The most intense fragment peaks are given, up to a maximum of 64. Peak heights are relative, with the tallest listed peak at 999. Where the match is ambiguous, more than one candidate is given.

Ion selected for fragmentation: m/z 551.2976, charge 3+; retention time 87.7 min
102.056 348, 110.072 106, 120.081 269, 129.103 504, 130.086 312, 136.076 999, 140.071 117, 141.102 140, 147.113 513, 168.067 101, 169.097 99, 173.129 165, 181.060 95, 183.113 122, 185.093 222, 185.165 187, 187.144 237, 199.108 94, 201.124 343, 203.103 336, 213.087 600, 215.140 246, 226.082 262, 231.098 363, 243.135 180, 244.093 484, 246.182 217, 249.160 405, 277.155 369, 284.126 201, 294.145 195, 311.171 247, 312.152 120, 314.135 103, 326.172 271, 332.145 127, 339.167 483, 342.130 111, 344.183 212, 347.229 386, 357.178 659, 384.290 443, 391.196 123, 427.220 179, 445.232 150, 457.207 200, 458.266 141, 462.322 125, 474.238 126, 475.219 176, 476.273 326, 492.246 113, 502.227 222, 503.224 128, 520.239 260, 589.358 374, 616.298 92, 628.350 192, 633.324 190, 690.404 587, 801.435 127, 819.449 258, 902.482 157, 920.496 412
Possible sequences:
1. ENLYLVTETLETVK | 99%
Elemental formula: C74H122N16O26
Mass error: -0.4 ppm
Intensity explained: 77%
Backbone bonds with an ion: 12 of 13
Protein: Gasdermin-B (GSDMB, Q8TAX9)
Protein positions: 153-166
Residues the ladder does not order: E1-N2
Fragment annotation: 147.11 -> y(1) | 246.18 -> y(2) | 347.23 -> y(3) | 476.27 -> y(4) | 589.36 -> y(5) | 690.40 -> y(6) | 819.45 -> y(7) | 920.50 -> y(8) | 244.09 -> b(2) | 357.18 -> b(3) | 520.24 -> b(4) | 633.32 -> b(5) | 129.10 -> y(1)-H2O | 130.09 -> y(1)-NH3 | 458.27 -> y(4)-H2O | 801.44 -> y(7)-H2O | 902.48 -> y(8)-H2O | 226.08 -> b(2)-H2O | 339.17 -> b(3)-H2O | 502.23 -> b(4)-H2O | 616.30 -> b(5)-NH3 | 102.06 -> a(1) | 492.25 -> a(4) | 173.13 -> int. VT-CO | 183.11 -> int. VT-H2O | 187.14 -> int. TL-CO | 201.12 -> int. VT | 203.10 -> int. TE-CO | 213.09 -> int. TE-H2O | 215.14 -> int. TL | 231.10 -> int. TE | 243.14 -> int. LE | 249.16 -> int. LY-CO | 277.16 -> int. LY | 314.14 -> int. TET-H2O | 326.17 -> int. ETL-H2O | 332.15 -> int. TET | 344.18 -> int. ETL | 391.20 -> int. NLY | 445.23 -> int. TETL | 136.08 -> imm. Y

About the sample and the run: This one is from Homo sapiens. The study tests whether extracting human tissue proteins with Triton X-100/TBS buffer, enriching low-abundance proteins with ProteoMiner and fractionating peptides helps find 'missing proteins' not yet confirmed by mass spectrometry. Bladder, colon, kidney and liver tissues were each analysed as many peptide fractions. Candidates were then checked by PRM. Sample conditions: material: colon tissue; method: LC-MS/MS, Q Exactive HF. Proteins were cut into peptides with trypsin. Which fragmentation method? HCD.